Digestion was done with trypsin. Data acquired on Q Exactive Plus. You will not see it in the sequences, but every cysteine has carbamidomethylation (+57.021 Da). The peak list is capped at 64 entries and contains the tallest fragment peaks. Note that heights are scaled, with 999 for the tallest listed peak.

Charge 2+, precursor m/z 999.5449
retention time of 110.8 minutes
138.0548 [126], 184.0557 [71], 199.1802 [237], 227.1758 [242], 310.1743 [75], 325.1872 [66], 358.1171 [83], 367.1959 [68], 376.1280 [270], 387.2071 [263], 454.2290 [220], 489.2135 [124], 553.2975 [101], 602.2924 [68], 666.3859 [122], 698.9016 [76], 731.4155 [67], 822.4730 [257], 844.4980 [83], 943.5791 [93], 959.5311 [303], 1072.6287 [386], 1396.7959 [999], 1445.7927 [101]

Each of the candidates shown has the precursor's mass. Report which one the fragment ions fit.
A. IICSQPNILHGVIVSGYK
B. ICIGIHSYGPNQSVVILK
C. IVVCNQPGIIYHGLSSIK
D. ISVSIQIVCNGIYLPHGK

The answer is A, IICSQPNILHGVIVSGYK. Matched ions (b and y): 13 for A, 1 for B, 0 for C and 0 for D.

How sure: high, 99%
Annotated peaks:
| m/z | ion |
|---|---|
| 1396.80 | y13 |
| 959.53 | y9 |
| 376.13 | internal-CSQ |
| 387.21 | b3 |
| 822.47 | y8 |
| 227.18 | b2 |
| 199.18 | a2 |
| 454.23 | y4 |
| 489.21 | internal-ICSQ |
| 666.39 | y6 |
| 1445.79 | b13 |
| 553.30 | y5 |
| 358.12 | internal-CSQ-18 |
| 698.90 | y13^2 |
| 310.17 | y2 |
| 367.20 | y3 |
| 602.29 | b5 |
| 325.19 | internal-PNI |